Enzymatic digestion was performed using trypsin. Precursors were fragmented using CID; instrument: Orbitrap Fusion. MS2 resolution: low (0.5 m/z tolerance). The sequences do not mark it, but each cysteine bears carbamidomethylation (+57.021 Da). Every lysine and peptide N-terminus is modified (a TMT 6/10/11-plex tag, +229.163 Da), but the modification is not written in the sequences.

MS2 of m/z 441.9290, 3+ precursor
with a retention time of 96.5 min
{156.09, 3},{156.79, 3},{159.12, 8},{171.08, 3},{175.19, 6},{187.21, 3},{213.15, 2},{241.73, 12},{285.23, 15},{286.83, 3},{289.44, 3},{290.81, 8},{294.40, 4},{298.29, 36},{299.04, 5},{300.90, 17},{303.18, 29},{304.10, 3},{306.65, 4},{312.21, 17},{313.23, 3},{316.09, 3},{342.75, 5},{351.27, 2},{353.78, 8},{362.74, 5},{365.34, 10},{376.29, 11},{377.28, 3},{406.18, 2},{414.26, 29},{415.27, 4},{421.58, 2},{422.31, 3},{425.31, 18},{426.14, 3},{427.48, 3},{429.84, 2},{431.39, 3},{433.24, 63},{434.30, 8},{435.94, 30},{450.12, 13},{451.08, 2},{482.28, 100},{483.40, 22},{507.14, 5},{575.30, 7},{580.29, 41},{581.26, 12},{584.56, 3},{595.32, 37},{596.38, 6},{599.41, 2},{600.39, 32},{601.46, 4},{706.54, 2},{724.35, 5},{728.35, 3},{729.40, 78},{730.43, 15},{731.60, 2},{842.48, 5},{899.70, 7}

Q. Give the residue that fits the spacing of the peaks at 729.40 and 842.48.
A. Peak-to-peak difference 113.08; matches leucine or isoleucine (L/I), residue mass 113.08.

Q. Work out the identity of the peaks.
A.
- y(1) +R, 175.19
- y(2) +H, 312.21
- y(3) +L, 425.31
- y(3)++, 213.15
- y(4) +G, 482.28
- y(4)++, 241.73
- y(5) +L, 595.32
- y(5)++, 298.29
- y(6) +E, 724.35
- y(6)++, 362.74
- b(2) +AI, 414.26
- b(3) +W, 600.39
- b(3)++, 300.90
- b(4) +E, 729.40
- b(4)++, 365.34
- b(5) +L, 842.48
- b(6)++ +G, 450.12
- b(8)++ +LH, 575.30
- y(6)-H2O++, 353.78
- precursor-H2O+++, 435.94
- immonium W, 159.12
- b(2) isotope, 415.27
- y(3) isotope, 426.14
- y(4) isotope, 483.40
- y(5) isotope, 596.38
- b(3) isotope, 601.46
- b(4) isotope, 730.43

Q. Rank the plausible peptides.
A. AIWELGLHR
Probability: 0.99
Other possibilities: none close

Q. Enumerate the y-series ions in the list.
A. y1, y2, y3, y4, y5 and y6.